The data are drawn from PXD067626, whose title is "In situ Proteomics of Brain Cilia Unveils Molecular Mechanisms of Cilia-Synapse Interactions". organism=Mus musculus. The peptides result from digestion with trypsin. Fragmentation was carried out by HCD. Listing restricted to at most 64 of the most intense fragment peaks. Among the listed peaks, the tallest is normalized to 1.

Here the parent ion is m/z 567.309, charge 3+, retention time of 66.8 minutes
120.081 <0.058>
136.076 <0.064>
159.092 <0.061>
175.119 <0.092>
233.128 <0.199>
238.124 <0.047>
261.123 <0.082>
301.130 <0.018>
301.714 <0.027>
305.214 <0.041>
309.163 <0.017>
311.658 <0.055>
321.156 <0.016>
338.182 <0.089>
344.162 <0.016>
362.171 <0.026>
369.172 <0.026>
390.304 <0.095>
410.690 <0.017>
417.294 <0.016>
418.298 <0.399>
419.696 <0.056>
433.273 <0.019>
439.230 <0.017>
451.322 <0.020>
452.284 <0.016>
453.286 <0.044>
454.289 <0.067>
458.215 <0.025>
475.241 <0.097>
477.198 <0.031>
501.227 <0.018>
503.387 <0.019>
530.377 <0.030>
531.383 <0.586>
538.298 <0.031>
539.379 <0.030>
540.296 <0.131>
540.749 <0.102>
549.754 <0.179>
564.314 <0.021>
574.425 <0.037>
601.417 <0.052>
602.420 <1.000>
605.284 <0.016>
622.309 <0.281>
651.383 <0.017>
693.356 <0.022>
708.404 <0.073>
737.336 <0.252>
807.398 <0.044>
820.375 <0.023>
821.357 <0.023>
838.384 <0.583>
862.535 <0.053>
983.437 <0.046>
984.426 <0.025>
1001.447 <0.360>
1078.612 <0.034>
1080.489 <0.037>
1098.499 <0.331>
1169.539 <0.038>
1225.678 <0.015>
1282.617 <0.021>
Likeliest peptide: (tmtpro)-ILAPYTDFHYR, probability 99%
Mods: a TMTpro tag on the N-terminus
Formula: C75[13C]7H119N17[15N]2O20
Monoisotopic mass: 1698.9054 Da
Matched intensity: 88%
Protein: Rapamycin-insensitive companion of mTOR (Rictor, Q6QI06)
Organism: Mus musculus
Neutral mass: 1698.905 Da
Peak annotations:
- y1 +R, 175.119
- y2 +Y, 338.182
- y3 +H, 475.241
- y3 2+, 238.124
- y4 +F, 622.309
- y4 2+, 311.658
- y5 +D, 737.336
- y5 2+, 369.172
- y6 +T, 838.384
- y6 2+, 419.696
- y7 +Y, 1001.447
- y7 2+, 501.227
- y8 +P, 1098.499
- y8 2+, 549.754
- y9 +A, 1169.539
- y10 +L, 1282.617
- b1 +(tmtpro)-I, 418.298
- b2 +L, 531.383
- b3 +A, 602.420
- b5 +PY, 862.535
- b7 +TD, 1078.612
- b8 +F, 1225.678
- y2-NH3, 321.156
- y3-NH3, 458.215
- y4-NH3, 605.284
- y6-H2O, 820.375
- y6-NH3, 821.357
- y6-H2O 2+, 410.690
- y7-H2O, 983.437
- y7-NH3, 984.426
- y8-H2O, 1080.489
- y8-H2O 2+, 540.749
- a1, 390.304
- a2, 503.387
- a3, 574.425
- int PY-CO, 233.128
- int PY, 261.123
- int HY, 301.130
- int PYT-H2O, 344.162
- int PYT, 362.171
- int PYTD, 477.198
- immonium F, 120.081
- immonium Y, 136.076
- tag ion, 305.214